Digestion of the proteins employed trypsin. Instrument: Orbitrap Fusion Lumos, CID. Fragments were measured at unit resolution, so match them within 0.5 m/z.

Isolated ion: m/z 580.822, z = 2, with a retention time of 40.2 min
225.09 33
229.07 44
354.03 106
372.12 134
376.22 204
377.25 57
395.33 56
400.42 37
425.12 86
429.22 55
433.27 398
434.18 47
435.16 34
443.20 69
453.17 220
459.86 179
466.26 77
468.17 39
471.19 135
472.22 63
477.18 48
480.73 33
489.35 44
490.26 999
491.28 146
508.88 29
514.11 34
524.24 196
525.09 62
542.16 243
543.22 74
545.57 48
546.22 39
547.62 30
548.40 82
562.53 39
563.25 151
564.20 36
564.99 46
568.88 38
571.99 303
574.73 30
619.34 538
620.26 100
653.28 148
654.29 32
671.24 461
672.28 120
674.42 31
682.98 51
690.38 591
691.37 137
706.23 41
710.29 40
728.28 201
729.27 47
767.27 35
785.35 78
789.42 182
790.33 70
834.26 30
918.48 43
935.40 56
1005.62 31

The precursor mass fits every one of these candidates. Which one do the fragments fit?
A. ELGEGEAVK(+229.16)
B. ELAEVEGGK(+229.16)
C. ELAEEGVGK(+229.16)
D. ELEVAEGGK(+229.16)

Final answer: D, ELEVAEGGK(+229.16).

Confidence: 99%
Annotated peaks: 225.09 = b2-H2O+, 354.03 = b3-H2O+, 372.12 = b3+, 376.22 = y1+, 377.25 = y1+ isotope, 395.33 = y6++, 433.27 = y2+, 434.18 = y2+ isotope, 443.20 = a4+, 453.17 = b4-H2O+, 459.86 = y7++, 471.19 = b4+, 490.26 = y3+, 491.28 = y3+ isotope, 524.24 = b5-H2O+, 525.09 = b5-H2O+ isotope, 542.16 = b5+, 543.22 = b5+ isotope, 571.99 = prec-H2O++, 619.34 = y4+, 620.26 = y4+ isotope, 653.28 = b6-H2O+, 654.29 = b6-H2O+ isotope, 671.24 = b6+, 672.28 = b6+ isotope, 690.38 = y5+, 691.37 = y5+ isotope, 710.29 = b7-H2O+, 728.28 = b7+, 729.27 = b7+ isotope, 767.27 = b8-H2O+, 785.35 = b8+, 789.42 = y6+, 790.33 = y6+ isotope, 918.48 = y7+